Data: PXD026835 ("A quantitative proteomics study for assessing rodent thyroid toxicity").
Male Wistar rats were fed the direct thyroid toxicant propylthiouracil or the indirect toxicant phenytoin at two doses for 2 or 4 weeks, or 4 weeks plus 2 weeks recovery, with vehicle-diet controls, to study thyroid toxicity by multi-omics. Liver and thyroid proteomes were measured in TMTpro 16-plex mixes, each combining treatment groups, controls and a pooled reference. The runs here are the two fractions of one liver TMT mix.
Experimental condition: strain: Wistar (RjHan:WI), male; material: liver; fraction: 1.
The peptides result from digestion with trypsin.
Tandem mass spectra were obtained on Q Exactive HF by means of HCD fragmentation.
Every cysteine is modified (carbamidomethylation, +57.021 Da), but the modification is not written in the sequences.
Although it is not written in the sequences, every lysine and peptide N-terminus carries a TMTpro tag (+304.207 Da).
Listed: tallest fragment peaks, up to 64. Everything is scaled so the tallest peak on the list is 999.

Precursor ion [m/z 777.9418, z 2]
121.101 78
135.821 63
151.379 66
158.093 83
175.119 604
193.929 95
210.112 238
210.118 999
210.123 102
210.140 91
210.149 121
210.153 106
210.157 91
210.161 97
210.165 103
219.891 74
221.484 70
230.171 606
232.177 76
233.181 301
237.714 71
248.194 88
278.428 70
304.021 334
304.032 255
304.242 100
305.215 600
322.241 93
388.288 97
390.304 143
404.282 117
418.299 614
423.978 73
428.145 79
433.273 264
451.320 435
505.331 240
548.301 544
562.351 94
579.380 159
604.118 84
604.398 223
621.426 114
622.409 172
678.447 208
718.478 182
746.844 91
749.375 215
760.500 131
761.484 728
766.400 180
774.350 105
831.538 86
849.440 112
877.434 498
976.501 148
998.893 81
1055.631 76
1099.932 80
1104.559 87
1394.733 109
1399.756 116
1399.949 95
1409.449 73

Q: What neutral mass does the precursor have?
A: 1553.869 Da, the result of (m/z minus 1.00728) times 2.

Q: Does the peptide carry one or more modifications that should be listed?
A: No, nothing to report.

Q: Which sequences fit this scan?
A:
* QDSNQVQK	high

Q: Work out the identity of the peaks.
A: tag ion at 305.215, b1 at 433.273, y1 at 451.320, b2 at 548.301, y2-NH3 at 562.351, y2 at 579.380, y3 at 678.447, b4 at 749.375, a5 at 849.440, b5 at 877.434, b6 at 976.501, b7 at 1104.559